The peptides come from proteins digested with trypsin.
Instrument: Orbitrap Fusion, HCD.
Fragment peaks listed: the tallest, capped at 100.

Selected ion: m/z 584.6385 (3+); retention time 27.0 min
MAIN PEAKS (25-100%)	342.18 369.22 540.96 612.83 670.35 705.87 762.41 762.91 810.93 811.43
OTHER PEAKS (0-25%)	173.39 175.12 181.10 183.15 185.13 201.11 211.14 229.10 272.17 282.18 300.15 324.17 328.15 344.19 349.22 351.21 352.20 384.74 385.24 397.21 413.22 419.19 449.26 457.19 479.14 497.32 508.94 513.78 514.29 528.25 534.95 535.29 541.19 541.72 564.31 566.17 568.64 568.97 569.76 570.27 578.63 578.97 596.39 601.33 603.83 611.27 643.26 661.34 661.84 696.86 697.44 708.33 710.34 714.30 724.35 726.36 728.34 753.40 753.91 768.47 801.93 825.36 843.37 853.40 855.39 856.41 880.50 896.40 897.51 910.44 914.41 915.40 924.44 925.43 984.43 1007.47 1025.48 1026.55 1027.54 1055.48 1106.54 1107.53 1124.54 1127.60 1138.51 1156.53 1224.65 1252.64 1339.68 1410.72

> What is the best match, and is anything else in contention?
MPLADPTEQ[+0.9840]ATVKPPR
Estimated confidence: near certain, 99%

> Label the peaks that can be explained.
y11^2+ = 612.83, y15^3+ = 540.96, y13^2+ = 705.87, y15^2+ 13C = 811.43, y15^2+ = 810.93, y14^2+ 13C = 762.91, y14^2+ = 762.41, y12^2+ = 670.35, y3 = 369.22, b3 = 342.18, y4 = 497.32, internal PLAD = 397.21, b5 = 528.25, internal PL-CO = 183.15, y11 = 1224.65, y6 = 697.44, internal PL = 211.14, a2 = 201.11, y5 = 596.39, y7 = 768.47, y8 = 897.51, internal PLA = 282.18, b2 = 229.10, y7^2+ = 384.74, y11-H2O^2+ = 603.83, precursor-NH3^3+ = 578.97, y9 = 1026.55, b4 = 413.22, b8 = 855.39, b9 = 984.43, y10^2+ = 564.31, y8^2+ = 449.26, y10 = 1127.60, b11-H2O = 1138.51, internal PTEQ[+0.9840] = 457.19, y12-H2O^2+ 13C = 661.84, precursor-H2O^3+ = 578.63, y12-H2O^2+ = 661.34, internal LAD = 300.15, y6^2+ = 349.22, y13-H2O^2+ = 696.86, b3-H2O = 324.17, y12 = 1339.68, y1 = 175.12, y9^2+ = 513.78, y13 = 1410.72, y15-H2O^2+ = 801.93, y14-H2O^2+ 13C = 753.91, b10 = 1055.48, y14-H2O^2+ = 753.40, b11 = 1156.53, internal LA = 185.13, y3-H2O = 351.21, y2 = 272.17, y3-NH3 = 352.20, internal PTE = 328.15, b7-H2O = 708.33